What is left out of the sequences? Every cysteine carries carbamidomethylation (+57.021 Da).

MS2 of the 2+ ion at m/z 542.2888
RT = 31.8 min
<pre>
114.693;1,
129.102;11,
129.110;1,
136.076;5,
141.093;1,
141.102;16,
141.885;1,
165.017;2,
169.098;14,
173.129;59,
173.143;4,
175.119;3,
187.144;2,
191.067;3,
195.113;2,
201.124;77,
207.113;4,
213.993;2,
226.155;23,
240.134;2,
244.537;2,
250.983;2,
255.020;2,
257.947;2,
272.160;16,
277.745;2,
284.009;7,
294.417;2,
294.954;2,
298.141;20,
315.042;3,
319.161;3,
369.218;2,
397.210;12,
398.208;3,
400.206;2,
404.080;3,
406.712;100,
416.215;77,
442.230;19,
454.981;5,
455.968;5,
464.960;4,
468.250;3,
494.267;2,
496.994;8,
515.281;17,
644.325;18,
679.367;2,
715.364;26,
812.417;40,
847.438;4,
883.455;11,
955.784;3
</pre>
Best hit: SLAPAEVPKGD
ID confidence: confident
Not ruled out: none in contention
Mods: none
Taxon: Homo sapiens
Order not shown by the fragments: S1-L2, G10-D11
Ions assigned:
<pre>
114.693;1 = n/a,
129.102;11 = n/a,
129.110;1 = n/a,
136.076;5 = n/a,
141.093;1 = n/a,
141.102;16 = internal AP-CO,
141.885;1 = n/a,
165.017;2 = n/a,
169.098;14 = internal AP,
173.129;59 = a2,
173.143;4 = n/a,
175.119;3 = n/a,
187.144;2 = n/a,
191.067;3 = y2,
195.113;2 = n/a,
201.124;77 = b2,
207.113;4 = n/a,
213.993;2 = n/a,
226.155;23 = internal PK,
240.134;2 = internal APA,
244.537;2 = n/a,
250.983;2 = n/a,
255.020;2 = n/a,
257.947;2 = n/a,
272.160;16 = b3,
277.745;2 = n/a,
284.009;7 = n/a,
294.417;2 = n/a,
294.954;2 = n/a,
298.141;20 = internal PAE,
315.042;3 = n/a,
319.161;3 = y3,
369.218;2 = b4,
397.210;12 = internal PAEV,
398.208;3 = y4-H2O,
400.206;2 = n/a,
404.080;3 = n/a,
406.712;100 = y8²⁺,
416.215;77 = y4,
442.230;19 = y9²⁺,
454.981;5 = n/a,
455.968;5 = n/a,
464.960;4 = n/a,
468.250;3 = n/a,
494.267;2 = n/a,
496.994;8 = n/a,
515.281;17 = y5,
644.325;18 = y6,
679.367;2 = n/a,
715.364;26 = y7,
812.417;40 = y8,
847.438;4 = n/a,
883.455;11 = y9,
955.784;3 = n/a
</pre>

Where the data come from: Organism: Homo sapiens. Which fragmentation method? HCD.